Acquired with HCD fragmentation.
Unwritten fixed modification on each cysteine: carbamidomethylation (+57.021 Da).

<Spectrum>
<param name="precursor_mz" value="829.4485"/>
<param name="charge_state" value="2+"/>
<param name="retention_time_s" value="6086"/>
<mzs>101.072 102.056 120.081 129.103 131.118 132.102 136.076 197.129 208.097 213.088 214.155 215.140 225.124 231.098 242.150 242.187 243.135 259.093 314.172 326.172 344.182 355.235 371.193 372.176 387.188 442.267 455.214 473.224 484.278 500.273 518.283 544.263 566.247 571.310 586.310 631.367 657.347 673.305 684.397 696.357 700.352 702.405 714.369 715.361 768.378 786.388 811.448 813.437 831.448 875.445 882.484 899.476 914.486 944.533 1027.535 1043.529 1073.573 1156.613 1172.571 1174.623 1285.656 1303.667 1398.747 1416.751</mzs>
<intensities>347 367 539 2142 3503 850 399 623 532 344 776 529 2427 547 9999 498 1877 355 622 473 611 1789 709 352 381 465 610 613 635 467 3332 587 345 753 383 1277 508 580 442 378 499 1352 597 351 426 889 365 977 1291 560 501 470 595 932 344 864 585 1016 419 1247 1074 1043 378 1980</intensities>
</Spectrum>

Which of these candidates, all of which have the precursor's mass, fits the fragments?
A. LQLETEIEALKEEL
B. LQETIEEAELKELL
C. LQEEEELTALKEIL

Answer: A
Counting the matched b and y ions gives 15 for A, 7 for B and 4 for C.

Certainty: 99%
Peak identities: 242.15 -> b2, 518.28 -> y4, 225.12 -> b2-NH3, 1416.75 -> y12, 243.14 -> y2-H2O, 355.24 -> b3, 702.41 -> y6, 831.45 -> y7, 631.37 -> y5, 1174.62 -> y10, 1285.66 -> y11-H2O, 1303.67 -> y11, 1156.61 -> y10-H2O, 813.44 -> y7-H2O, 944.53 -> y8, 132.10 -> y1, 214.16 -> a2, 371.19 -> QLE internal, 484.28 -> b4, 314.17 -> IEA internal, 473.22 -> LETE internal, 344.18 -> LET internal, 714.37 -> b6, 1073.57 -> y9, 231.10 -> ET internal, 242.19 -> LK internal, 326.17 -> LET-H2O internal, 500.27 -> y4-H2O, 442.27 -> EALK internal, 684.40 -> y6-H2O, 387.19 -> KEE internal, 696.36 -> b6-H2O, 1398.75 -> y12-H2O, 102.06 -> imm(E), 259.09 -> EE internal, 372.18 -> y3-H2O, 101.07 -> imm(Q), 213.09 -> ET-H2O internal, 1027.54 -> b9